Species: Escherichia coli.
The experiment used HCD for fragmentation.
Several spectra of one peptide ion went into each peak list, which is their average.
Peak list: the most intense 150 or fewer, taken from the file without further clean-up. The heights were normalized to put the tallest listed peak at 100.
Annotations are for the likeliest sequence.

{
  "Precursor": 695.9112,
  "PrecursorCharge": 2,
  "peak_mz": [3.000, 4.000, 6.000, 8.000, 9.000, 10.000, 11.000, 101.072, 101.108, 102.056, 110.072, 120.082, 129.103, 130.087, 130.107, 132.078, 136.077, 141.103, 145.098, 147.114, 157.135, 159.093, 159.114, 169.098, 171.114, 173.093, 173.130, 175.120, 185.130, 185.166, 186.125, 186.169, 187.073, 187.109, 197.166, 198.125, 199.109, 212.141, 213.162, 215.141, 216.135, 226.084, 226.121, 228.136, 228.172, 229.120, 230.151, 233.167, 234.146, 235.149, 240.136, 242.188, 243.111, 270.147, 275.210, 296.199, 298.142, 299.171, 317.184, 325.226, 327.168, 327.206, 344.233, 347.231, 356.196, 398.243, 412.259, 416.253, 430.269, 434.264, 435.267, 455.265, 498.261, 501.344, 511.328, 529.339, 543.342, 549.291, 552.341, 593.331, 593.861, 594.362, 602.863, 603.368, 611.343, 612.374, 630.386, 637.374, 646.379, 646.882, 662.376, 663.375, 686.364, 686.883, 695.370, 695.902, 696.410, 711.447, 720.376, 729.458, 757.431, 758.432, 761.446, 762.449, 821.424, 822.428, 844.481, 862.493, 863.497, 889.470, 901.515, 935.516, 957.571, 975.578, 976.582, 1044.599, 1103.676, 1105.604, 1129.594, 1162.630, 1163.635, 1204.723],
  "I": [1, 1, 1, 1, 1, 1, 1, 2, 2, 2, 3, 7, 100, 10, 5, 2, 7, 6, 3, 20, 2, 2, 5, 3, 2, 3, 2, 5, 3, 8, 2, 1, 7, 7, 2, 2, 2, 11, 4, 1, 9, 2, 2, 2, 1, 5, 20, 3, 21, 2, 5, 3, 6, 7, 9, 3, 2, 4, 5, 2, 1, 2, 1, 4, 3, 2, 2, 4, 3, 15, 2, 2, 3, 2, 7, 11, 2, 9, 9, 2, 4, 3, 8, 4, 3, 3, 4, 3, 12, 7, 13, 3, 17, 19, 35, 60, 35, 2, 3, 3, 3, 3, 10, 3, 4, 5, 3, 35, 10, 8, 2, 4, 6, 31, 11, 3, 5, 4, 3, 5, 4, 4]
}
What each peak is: 147.114 = y1 | 234.146 = y2 | 347.231 = y3 | 434.264 = y4 | 549.291 = y5 | 662.376 = y6 | 761.446 = y7 | 862.493 = y8 | 975.578 = y9 | 1103.676 = y10 | 552.341 = y10(2+) | 1204.723 = y11 | 602.863 = y11(2+) | 646.379 = y12(2+) | 187.109 = b2 | 416.253 = b4 | 529.339 = b5 | 630.386 = b6 | 729.458 = b7 | 957.571 = b9 | 1044.599 = b10 | 129.103 = y1-H2O | 130.087 = y1-NH3 | 216.135 = y2-H2O | 844.481 = y8-H2O | 593.861 = y11-H2O(2+) | 637.374 = y12-H2O(2+) | 169.098 = b2-H2O | 270.147 = b3-H2O | 398.243 = b4-H2O | 511.328 = b5-H2O | 612.374 = b6-H2O | 711.447 = b7-H2O | 159.114 = a2 | 501.344 = a5 | 185.166 = internal VL-CO | 212.141 = internal TK-H2O | 213.162 = internal VL | 215.141 = internal LT | 229.120 = internal LD | 230.151 = internal TK | 242.188 = internal KL | 299.171 = internal STK-H2O | 317.184 = internal STK | 430.269 = internal STKL | 101.108 = imm K | 130.107 = y1-H2O 13C | 186.169 = internal VL-CO 13C | 235.149 = y2 13C | 435.267 = y4 13C | 594.362 = y11-H2O(2+) 13C | 603.368 = y11(2+) 13C | 646.882 = y12(2+) 13C | 663.375 = y6 13C | 762.449 = y7 13C | 863.497 = y8 13C | 976.582 = y9 13C
Leading candidate: VSTKLTVLDSLSK [99%]
Modified residues: none
Explained intensity: 60%
Organism: Escherichia coli